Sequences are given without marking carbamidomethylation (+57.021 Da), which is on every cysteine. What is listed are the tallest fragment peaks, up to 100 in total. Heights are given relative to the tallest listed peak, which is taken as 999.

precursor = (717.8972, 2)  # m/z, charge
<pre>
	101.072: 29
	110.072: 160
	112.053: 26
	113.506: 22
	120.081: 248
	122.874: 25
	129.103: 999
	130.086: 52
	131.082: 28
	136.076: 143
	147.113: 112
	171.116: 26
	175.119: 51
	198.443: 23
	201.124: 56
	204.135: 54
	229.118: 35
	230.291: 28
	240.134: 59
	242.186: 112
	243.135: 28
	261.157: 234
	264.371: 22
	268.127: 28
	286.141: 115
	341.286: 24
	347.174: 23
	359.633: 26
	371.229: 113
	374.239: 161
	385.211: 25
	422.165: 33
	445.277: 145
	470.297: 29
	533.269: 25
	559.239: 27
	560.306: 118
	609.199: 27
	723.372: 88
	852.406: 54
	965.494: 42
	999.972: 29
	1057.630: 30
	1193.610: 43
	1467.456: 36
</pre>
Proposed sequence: LKEVLEYN[+0.9840]AIGGK
Posterior probability: 99%
Lower-ranked matches: -
Monoisotopic mass: 1433.7766 Da; Error: +2.3 ppm; Explained intensity: 65%; Protein match: Farnesyl pyrophosphate synthase (FDPS, P14324); Protein's organism: Homo sapiens; Precursor neutral mass: 1433.780 Da
Fragment annotation:
- 129.103: y1-18
- 130.086: y1-17
- 136.076: imm Y
- 147.113: y1
- 204.135: y2
- 242.186: b2
- 261.157: y3
- 371.229: b3
- 374.239: y4
- 445.277: y5
- 470.297: b4
- 560.306: y6
- 723.372: y7
- 852.406: y8
- 965.494: y9
- 1193.610: y11

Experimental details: Material from Homo sapiens was analysed. Experimental condition: strain: HUVEC (primary human umbilical vein endothelial cells); material: endothelial cells; extract: cytoplasmic protein fraction; treatment: untreated control; method: Q Exactive, data-dependent acquisition, label-free. Protease for the digest: trypsin. Fragmented by HCD.